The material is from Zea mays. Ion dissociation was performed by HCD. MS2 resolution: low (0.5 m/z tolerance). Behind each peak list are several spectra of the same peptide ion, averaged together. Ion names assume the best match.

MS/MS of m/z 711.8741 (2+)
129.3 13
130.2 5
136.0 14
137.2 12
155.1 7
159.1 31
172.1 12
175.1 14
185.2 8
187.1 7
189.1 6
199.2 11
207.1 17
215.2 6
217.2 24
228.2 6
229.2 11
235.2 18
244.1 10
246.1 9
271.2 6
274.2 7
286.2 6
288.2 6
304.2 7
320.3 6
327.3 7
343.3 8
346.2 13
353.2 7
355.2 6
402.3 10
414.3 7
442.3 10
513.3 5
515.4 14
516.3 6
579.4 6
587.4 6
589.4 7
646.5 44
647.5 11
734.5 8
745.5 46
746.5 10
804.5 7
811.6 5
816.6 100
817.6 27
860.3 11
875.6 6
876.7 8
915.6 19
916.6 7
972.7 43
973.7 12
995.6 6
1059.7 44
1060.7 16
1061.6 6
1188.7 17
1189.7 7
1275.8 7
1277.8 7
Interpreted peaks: y1 (175.1); a2 (207.1); b2-18 (217.2); b2 (235.2); y2-17 (271.2); y2 (288.2); b3-18 (346.2); y3 (402.3); y4 (515.4); y4 13C (516.3); a6 (579.4); b6-18 (589.4); y5 (646.5); y5 13C (647.5); y6 (745.5); y6 13C (746.5); y7 (816.6); y7 13C (817.6); y8 (915.6); y8 13C (916.6); y9 (972.7); y9 13C (973.7); y10 (1059.7); y10 13C (1060.7); y11 (1188.7); y11 13C (1189.7); y12 (1275.8)
Hits:
- FSESGVAVMLNLR (99%)
Intensity explained: 64%
Bond coverage: 12 of 12
Order taken from the database: none